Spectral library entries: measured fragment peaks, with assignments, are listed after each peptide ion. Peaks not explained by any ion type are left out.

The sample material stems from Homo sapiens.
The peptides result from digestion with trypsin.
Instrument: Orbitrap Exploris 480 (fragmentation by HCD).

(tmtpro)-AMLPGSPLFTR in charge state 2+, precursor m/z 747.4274
```
    112.087 : 11 [Imm-R-NH3]
    120.081 : 48 [Imm-F]
    158.092 : 18 [y1-NH3]
    175.119 : 86 [y1]
    224.103 : 15 [int. PGS-H2O]
    242.114 : 17 [int. PGS]
    259.140 : 13 [y2-NH3]
    276.166 : 12 [y2]
    305.214 : 47 [tag ion]
    348.256 : 29 [a1]
    358.212 : 16 [int. PLF]
    376.251 : 85 [b1]
    406.209 : 16 [y3-NH3]
    452.251 : 18 [int. PGSPL]
    479.298 : 11 [a2]
    507.292 : 85 [b2]
    592.381 : 18 [a3]
    599.318 : 14 [int. PGSPLF]
    616.346 : 25 [y5-NH3]
    620.376 : 79 [b3]
    633.373 : 28 [y5]
    774.451 : 11 [b5]
    843.472 : 19 [b6-H2O]
    857.452 : 32 [y8-NH3]
    861.483 : 27 [b6]
    874.478 : 100 [y8]
    987.562 : 26 [y9]
    1118.602 : 38 [y10]
```
Chance of being right: 99%

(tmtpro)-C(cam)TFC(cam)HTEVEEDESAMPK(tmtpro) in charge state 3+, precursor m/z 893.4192
```
    110.071 : 45 [Imm-H]
    120.081 : 6 [Imm-F]
    231.097 : 5 [int. TE]
    239.114 : 4 [int. HT]
    274.690 : 5 [y2++]
    298.097 : 4 [int. C(cam)H]
    305.215 : 19 [tag ion]
    451.320 : 38 [y1]
    465.245 : 7 [b1]
    505.730 : 14 [b5++]
    547.248 : 21 [b6-H2O++]
    548.373 : 100 [y2]
    556.253 : 21 [b6++]
    566.294 : 12 [b2]
    611.769 : 24 [b7-H2O++]
    620.775 : 31 [b7++]
    661.307 : 5 [b8-H2O++]
    670.309 : 11 [b8++]
    679.413 : 15 [y3]
    685.366 : 6 [a3]
    713.362 : 19 [b3]
    725.826 : 4 [b9-H2O++]
    734.830 : 12 [b9++]
    750.451 : 6 [y4]
    799.355 : 4 [b10++]
    837.487 : 4 [y5]
    845.397 : 8 [a4]
    847.862 : 4 [b11-H2O++]
    856.865 : 7 [b11++]
    857.367 : 11 [b11++ isotope]
    873.392 : 31 [b4]
    1010.455 : 8 [b5]
```
Chance of being right: 99%

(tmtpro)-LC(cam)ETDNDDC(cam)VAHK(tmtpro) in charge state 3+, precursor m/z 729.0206
```
    110.071 : 71 [Imm-H]
    181.108 : 8 [int. AH-CO]
    209.103 : 13 [int. AH]
    217.082 : 4 [int. TD]
    230.077 : 11 [int. DN]
    232.111 : 6 [int. C(cam)V-CO]
    260.106 : 4 [int. C(cam)V]
    276.064 : 5 [int. DC(cam)]
    290.080 : 7 [int. C(cam)E]
    294.692 : 47 [y2++]
    305.214 : 31 [tag ion]
    330.211 : 14 [y3++]
    345.103 : 9 [int. DND]
    379.745 : 4 [y4++]
    390.303 : 14 [a1]
    418.298 : 52 [b1]
    451.319 : 100 [y1]
    459.761 : 5 [y5++]
    550.333 : 5 [a2]
    570.366 : 4 [y2-H2O]
    578.328 : 32 [b2]
    588.378 : 72 [y2]
    659.415 : 53 [y3]
    679.375 : 9 [a3]
    707.370 : 41 [b3]
    758.484 : 10 [y4]
    790.407 : 5 [b4-H2O]
    808.418 : 22 [b4]
    918.513 : 6 [y5]
    923.444 : 31 [b5]
    1033.542 : 4 [y6]
    1037.488 : 9 [b6]
    1152.515 : 10 [b7]
    1250.519 : 4 [b8-NH3]
    1267.542 : 24 [b8]
    1399.577 : 6 [a9]
    1427.572 : 10 [b9]
    1597.676 : 4 [b11]
```
Chance of being right: 99%

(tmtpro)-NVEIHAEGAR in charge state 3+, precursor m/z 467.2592
```
    110.071 : 100 [Imm-H]
    112.087 : 4 [Imm-R-NH3]
    158.092 : 11 [y1-NH3]
    175.119 : 19 [y1]
    181.108 : 6 [int. HA-CO]
    201.087 : 2 [int. AE]
    209.103 : 12 [int. HA]
    223.155 : 3 [int. IH-CO]
    229.129 : 3 [y2-NH3]
    251.150 : 4 [int. IH]
    258.108 : 4 [int. AEG]
    286.151 : 7 [y3-NH3]
    303.177 : 20 [y3]
    305.214 : 3 [tag ion]
    320.135 : 3 [int. HAE-H2O]
    320.662 : 28 [y6++]
    322.187 : 1 [int. IHA]
    329.145 : 2 [int. AEGA]
    338.146 : 2 [int. HAE]
    391.262 : 3 [a1]
    414.209 : 3 [y4-H2O]
    415.193 : 2 [y4-NH3]
    419.257 : 39 [b1]
    432.220 : 17 [y4]
    449.260 : 2 [b5++]
    486.230 : 3 [y5-NH3]
    490.331 : 10 [a2]
    503.257 : 55 [y5]
    518.325 : 32 [b2]
    619.373 : 10 [a3]
    623.289 : 3 [y6-NH3]
    630.340 : 2 [b3-NH3]
    640.316 : 32 [y6]
    647.368 : 59 [b3]
    732.456 : 4 [a4]
    753.400 : 11 [y7]
    760.452 : 14 [b4]
    864.433 : 2 [y8-H2O]
    882.442 : 9 [y8]
    981.511 : 5 [y9]
```
Chance of being right: 99%